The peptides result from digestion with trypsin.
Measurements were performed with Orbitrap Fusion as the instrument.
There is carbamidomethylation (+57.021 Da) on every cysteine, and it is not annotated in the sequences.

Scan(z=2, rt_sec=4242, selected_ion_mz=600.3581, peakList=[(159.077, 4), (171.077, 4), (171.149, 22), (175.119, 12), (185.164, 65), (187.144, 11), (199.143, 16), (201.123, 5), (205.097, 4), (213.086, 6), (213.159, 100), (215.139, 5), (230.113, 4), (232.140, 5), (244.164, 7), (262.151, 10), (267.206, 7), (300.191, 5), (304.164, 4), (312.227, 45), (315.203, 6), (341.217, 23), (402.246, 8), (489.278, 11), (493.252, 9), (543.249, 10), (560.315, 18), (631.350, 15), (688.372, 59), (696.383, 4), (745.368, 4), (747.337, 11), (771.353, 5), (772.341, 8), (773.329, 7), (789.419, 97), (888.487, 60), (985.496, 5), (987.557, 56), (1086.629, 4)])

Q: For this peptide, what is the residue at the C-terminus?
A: Arginine, symbol R.

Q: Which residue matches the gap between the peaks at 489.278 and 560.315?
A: A difference of 71.037 is observed; it matches alanine (A), residue mass 71.037.

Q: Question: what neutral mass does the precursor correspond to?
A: 1198.702 Da, i.e. (m/z − 1.00728) × 2.

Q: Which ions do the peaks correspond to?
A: y1 = 175.119, y2 = 232.140, y4 = 402.246, y5 = 489.278, y6 = 560.315, y7 = 631.350, y8 = 688.372, y9 = 789.419, y10 = 888.487, y11 = 987.557, y12 = 1086.629, b2 = 213.159, b3 = 312.227, a2 = 185.164, internal TG = 159.077, internal VV-CO = 171.149, internal VV = 199.143, internal VT = 201.123, internal TGA = 230.113, internal VVT = 300.191

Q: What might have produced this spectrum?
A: IVVVTGAASGIGR
P(correct): 99%

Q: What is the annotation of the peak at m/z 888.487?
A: For m/z 888.487, the assignment is y10: the last 10 residues (VTGAASGIGR), charge 1+.

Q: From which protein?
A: Oxidoreductase, short chain dehydrogenase/reductase family (SPO1957, Q5LS13, Ruegeria pomeroyi), residues 7 to 19.

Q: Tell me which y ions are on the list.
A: y1, y2, y4, y5, y6, y7, y8, y9, y10, y11 and y12.

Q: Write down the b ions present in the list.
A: b2 and b3.